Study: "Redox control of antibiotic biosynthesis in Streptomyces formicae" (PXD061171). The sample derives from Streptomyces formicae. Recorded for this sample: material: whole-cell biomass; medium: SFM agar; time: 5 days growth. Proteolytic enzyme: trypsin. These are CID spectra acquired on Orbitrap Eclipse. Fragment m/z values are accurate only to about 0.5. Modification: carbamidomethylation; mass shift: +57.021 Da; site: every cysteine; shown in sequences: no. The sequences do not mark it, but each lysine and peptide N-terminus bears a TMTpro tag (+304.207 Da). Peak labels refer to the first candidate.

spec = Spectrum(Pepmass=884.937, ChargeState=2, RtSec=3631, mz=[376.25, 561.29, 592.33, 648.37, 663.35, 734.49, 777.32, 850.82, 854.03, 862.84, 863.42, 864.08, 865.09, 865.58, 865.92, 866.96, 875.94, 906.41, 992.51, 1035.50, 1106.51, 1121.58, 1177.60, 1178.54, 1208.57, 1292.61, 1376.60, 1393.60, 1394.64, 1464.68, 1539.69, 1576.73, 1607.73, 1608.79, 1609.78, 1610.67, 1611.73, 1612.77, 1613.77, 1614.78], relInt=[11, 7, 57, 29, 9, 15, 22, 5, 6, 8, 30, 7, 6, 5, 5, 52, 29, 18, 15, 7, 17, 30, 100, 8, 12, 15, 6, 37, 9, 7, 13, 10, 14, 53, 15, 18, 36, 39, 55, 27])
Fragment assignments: y4 = 561.29; y5 = 648.37; y6 = 777.32; y7 = 906.41; y8 = 1035.50; y9 = 1106.51; y10 = 1177.60; y11 = 1292.61; y12 = 1393.60; b1 = 376.25; b3 = 592.33; b4 = 663.35; b5 = 734.49; b6 = 863.42; b7 = 992.51; b8 = 1121.58; b9 = 1208.57; b12-H2O = 1576.73; precursor-H2O++ = 875.94; y10 isotope = 1178.54
Candidate: ATDAAEEESWTVR
Confidence: firm, 99%
Modifications: only the fixed ones
Elemental formula: C69[13C]7H118N18[15N]2O28
Calculated mass: 1767.8600 Da
Bond coverage: 9 of 12
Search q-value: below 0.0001
Protein match: Mycothiol-dependent maleylpyruvate isomerase metal-binding domain-containing protein (KY5_0860, A0A291Q2Y7)
Location: 180-192